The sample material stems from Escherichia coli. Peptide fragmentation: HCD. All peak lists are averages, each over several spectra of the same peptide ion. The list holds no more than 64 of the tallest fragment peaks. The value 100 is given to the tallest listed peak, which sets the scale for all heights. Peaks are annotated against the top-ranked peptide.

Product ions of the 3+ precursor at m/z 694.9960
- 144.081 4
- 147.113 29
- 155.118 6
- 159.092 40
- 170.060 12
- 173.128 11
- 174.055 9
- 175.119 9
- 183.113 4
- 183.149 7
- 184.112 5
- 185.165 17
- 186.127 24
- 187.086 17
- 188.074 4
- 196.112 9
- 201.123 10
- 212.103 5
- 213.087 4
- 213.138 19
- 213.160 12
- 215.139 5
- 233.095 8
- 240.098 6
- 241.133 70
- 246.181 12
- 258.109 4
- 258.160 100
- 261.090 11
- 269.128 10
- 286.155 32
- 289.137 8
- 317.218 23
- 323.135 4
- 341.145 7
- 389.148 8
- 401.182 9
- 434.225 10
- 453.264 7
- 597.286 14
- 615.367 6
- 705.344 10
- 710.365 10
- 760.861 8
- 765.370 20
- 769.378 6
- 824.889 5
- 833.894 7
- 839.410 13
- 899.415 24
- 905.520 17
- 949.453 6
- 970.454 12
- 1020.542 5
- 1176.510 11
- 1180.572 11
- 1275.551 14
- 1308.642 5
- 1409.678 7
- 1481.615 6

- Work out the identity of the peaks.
  147.113 y1+; 246.181 y2+; 317.218 y3+; 905.520 y8+; 453.264 y8++; 1020.542 y9+; 1180.572 y10+; 1308.642 y11+; 1409.678 y12+; 705.344 y12++; 769.378 y13++; 833.894 y14++; 899.415 y15++; 286.155 b2+; 760.861 y13-NH3++; 824.889 y14-H2O++; 258.160 a2+; 233.095 internal ME-CO; 240.098 internal EQ-H2O; 258.109 internal EQ; 261.090 internal ME; 389.148 internal MEQ; 159.092 imm. W

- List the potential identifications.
  WVMEQTQC[Carbamidomethyl]DGFRLDAVK [0.99]

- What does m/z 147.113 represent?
  The m/z 147.113 peak is y1+, meaning the last residue (K), charge 1+.

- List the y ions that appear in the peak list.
  y1, y2, y3, y8, y9, y10, y11, y12, y13, y14 and y15.

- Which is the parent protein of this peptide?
  Cytoplasmic alpha-amylase (amyA, P26612), residues 222 to 238.